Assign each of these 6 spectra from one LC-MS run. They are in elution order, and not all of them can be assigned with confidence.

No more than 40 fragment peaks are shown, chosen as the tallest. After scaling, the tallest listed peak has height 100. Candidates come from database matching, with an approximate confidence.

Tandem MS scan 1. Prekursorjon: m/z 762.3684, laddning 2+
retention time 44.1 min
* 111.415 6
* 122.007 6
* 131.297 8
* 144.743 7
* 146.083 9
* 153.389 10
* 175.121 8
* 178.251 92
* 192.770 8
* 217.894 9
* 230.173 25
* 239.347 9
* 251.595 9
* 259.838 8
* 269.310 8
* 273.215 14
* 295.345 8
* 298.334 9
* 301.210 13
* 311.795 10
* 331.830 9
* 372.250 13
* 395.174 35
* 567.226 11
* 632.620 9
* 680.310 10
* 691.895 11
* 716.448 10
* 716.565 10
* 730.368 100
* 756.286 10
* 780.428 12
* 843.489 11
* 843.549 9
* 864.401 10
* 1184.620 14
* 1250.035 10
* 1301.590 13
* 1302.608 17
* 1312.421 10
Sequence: [+229.1629]-AASHTM[+15.9949]IGDM[+31.9898]GR
Est. probability: 0.80
Other candidates: [+229.1629]-AASH[+15.9949]TMIGDM[+31.9898]GR (0.10)
The site of the modification is ambiguous.
From protein: YdjI (Dhaf_3078, B8G040)
Ion assignments (first sequence):
m/z 175.121: y1
m/z 230.173: whole tag
m/z 273.215: a1
m/z 301.210: b1
m/z 372.250: b2
m/z 395.174: y3
m/z 567.226: y5
m/z 680.310: y6
m/z 730.368: parent-CH4SO++
m/z 780.428: b6-CH4SO
m/z 864.401: y8-CH4SO

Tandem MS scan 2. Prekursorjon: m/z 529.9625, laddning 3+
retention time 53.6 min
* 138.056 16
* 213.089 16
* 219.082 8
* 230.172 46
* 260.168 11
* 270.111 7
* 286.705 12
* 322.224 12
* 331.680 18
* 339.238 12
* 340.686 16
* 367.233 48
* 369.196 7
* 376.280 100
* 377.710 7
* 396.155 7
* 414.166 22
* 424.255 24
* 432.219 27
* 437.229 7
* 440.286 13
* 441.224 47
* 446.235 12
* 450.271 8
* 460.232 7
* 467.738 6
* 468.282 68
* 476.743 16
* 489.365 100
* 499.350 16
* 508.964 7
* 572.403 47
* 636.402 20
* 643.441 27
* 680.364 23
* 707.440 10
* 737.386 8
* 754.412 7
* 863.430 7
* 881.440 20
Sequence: no confident match

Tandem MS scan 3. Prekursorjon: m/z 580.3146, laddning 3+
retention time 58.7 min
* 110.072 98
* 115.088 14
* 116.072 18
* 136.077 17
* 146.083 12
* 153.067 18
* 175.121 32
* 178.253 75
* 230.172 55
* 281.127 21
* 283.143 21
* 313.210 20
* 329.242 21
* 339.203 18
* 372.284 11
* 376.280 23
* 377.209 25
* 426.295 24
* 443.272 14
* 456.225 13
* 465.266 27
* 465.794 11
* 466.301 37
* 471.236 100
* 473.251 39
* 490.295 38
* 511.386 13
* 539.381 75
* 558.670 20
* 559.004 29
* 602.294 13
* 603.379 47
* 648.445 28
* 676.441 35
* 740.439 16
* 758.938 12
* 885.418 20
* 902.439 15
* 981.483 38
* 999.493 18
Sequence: none found

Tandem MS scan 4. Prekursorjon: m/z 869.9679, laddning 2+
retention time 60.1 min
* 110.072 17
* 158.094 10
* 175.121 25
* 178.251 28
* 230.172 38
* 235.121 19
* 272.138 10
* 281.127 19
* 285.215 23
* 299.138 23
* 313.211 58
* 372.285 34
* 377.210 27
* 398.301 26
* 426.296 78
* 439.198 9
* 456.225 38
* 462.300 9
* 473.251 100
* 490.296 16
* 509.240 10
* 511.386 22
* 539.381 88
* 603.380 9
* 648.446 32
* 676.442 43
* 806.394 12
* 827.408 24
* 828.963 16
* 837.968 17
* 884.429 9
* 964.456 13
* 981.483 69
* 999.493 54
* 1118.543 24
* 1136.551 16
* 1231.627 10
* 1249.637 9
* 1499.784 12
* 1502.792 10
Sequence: [+229.1629]-M[+15.9949]IIHP[+15.9949]GQVEPSNR
Est. probability: 0.65
Other candidates: none
Ion assignments:
m/z 110.072: H immonium
m/z 158.094: y1-NH3
m/z 175.121: y1
m/z 230.172: whole tag
m/z 272.138: y2-NH3
m/z 299.138: P[+15.9949]GQ internal
m/z 377.210: b1
m/z 426.296: b2-CH4SO
m/z 456.225: y4-NH3
m/z 462.300: a2
m/z 473.251: y4
m/z 490.296: b2
m/z 539.381: b3-CH4SO
m/z 603.380: b3
m/z 676.442: b4-CH4SO
m/z 837.968: parent-CH4SO++
m/z 981.483: y9-H2O
m/z 999.493: y9
m/z 1118.543: y10-H2O
m/z 1136.551: y10
m/z 1231.627: y11-H2O
m/z 1249.637: y11

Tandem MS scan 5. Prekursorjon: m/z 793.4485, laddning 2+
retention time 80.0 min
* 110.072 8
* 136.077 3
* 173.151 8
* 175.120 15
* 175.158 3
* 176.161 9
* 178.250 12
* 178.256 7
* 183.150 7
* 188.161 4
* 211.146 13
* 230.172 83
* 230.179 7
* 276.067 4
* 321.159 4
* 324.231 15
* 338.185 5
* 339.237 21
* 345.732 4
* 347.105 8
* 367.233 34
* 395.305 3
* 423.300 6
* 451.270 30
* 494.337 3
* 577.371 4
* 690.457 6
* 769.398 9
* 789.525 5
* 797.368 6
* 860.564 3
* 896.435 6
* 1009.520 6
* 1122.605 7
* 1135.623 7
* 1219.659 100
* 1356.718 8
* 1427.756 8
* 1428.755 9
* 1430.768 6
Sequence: [+229.1629]-HPLLVAC[+57.0215]DIYR
Est. probability: 0.99
Other candidates: none
PTMs: a TMT 6/10/11-plex tag on the N-terminus and carbamidomethylation on C7
Calculated mass: 1584.8649 Da
From protein: Signal recognition particle protein (ffh, B8FRL7)
Ion assignments:
m/z 110.072: H immonium
m/z 136.077: Y immonium
m/z 175.120: y1
m/z 183.150: PL-CO internal
m/z 211.146: PL internal
m/z 230.172: whole tag
m/z 276.067: C[+57.0215]D internal
m/z 321.159: y2-NH3
m/z 324.231: PLL internal
m/z 338.185: y2
m/z 339.237: a1
m/z 347.105: AC[+57.0215]D internal
m/z 367.233: b1
m/z 423.300: PLLV internal
m/z 451.270: y3
m/z 494.337: PLLVA internal
m/z 577.371: b3
m/z 690.457: b4
m/z 789.525: b5
m/z 797.368: y6
m/z 860.564: b6
m/z 896.435: y7
m/z 1009.520: y8
m/z 1122.605: y9
m/z 1135.623: b8
m/z 1219.659: y10

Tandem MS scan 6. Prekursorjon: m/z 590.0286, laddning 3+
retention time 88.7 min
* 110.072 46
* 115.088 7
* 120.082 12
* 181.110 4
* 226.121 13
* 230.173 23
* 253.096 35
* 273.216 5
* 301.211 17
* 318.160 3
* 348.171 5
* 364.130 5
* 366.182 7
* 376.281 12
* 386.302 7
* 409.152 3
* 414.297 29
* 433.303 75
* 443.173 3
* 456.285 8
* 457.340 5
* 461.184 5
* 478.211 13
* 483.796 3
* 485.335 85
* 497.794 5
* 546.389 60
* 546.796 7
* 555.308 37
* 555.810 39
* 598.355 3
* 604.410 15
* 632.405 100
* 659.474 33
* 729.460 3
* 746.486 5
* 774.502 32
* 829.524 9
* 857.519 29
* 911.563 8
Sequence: [+229.1629]-AIAFPQHDIIGK[+229.1629]
Est. probability: 0.99
Other candidates: none
PTMs: a TMT 6/10/11-plex tag on the N-terminus and a TMT 6/10/11-plex tag on K12
Calculated mass: 1767.0449 Da
From protein: O-antigen polymerase (Dhaf_4478, B8FWI1)
Ion assignments:
m/z 110.072: H immonium
m/z 120.082: F immonium
m/z 226.121: PQ internal
m/z 230.173: whole tag
m/z 253.096: HD internal
m/z 273.216: a1
m/z 301.211: b1
m/z 366.182: HDI internal
m/z 376.281: y1
m/z 386.302: a2
m/z 414.297: b2
m/z 433.303: y2
m/z 456.285: y6++
m/z 457.340: a3
m/z 478.211: PQHD internal
m/z 485.335: b3
m/z 497.794: b7++
m/z 546.389: y3
m/z 546.796: b8-NH3++
m/z 555.308: b8++
m/z 555.810: b8++ iso1
m/z 604.410: a4
m/z 632.405: b4
m/z 659.474: y4
m/z 729.460: b5
m/z 774.502: y5
m/z 829.524: a6
m/z 857.519: b6
m/z 911.563: y6

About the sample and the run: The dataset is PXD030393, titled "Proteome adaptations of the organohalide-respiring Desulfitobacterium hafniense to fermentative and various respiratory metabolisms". The material is from Desulfitobacterium hafniense DCB-2. Sample conditions: strain: DCB-2; material: cells; extract: OFF-Gel peptide fraction; fraction: 09. The sample was digested using trypsin. MS2 spectra: HCD, acquired on Orbitrap Fusion Lumos.